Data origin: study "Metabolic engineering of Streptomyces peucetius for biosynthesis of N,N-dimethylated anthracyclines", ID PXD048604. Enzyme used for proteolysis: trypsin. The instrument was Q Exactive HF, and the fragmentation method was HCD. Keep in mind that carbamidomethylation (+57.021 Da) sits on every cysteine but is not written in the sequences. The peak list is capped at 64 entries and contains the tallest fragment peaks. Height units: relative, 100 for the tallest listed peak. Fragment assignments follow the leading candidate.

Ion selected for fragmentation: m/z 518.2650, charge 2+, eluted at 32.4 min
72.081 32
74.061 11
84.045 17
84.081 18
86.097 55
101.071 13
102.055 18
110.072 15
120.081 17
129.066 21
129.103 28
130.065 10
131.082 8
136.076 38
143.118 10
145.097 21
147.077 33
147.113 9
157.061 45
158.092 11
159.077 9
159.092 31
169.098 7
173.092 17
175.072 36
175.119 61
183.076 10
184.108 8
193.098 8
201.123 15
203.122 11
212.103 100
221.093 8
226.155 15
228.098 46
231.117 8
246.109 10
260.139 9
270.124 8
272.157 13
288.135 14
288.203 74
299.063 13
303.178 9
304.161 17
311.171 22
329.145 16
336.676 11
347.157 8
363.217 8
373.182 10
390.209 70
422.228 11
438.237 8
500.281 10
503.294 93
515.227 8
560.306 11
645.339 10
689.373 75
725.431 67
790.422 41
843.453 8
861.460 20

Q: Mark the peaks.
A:
ion	m/z
y(1) +R	175.12
y(2) +Q	303.18
y(3) +S	390.21
y(4) +L	503.29
y(5) +W	689.37
y(6) +T	790.42
y(7) +A	861.46
b(2) +SS	175.07
b(3) +A	246.11
b(4) +T	347.16
y(1)-NH3	158.09
y(3)-NH3	373.18
y(5)-NH3^2	336.68
y(7)-H2O	843.45
y(7)-H2O^2	422.23
b(2)-H2O	157.06
b(3)-H2O	228.10
b(4)-H2O	329.15
b(5)-H2O	515.23
a(2)	147.08
internal SA-CO	131.08
internal AT-CO	145.10
internal SA	159.08
internal AT	173.09
internal LS	201.12
internal TW-CO	260.14
internal TW-H2O	270.12
internal TW	288.14
immonium T	74.06
immonium Q-NH3	84.05
immonium L/I	86.10
immonium Q	101.07
immonium W	159.09

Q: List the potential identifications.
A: SSATWLSQR
Reliability: high, 99%

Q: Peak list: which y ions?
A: y1, y2, y3, y4, y5, y6 and y7.

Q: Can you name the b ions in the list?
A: b2, b3 and b4.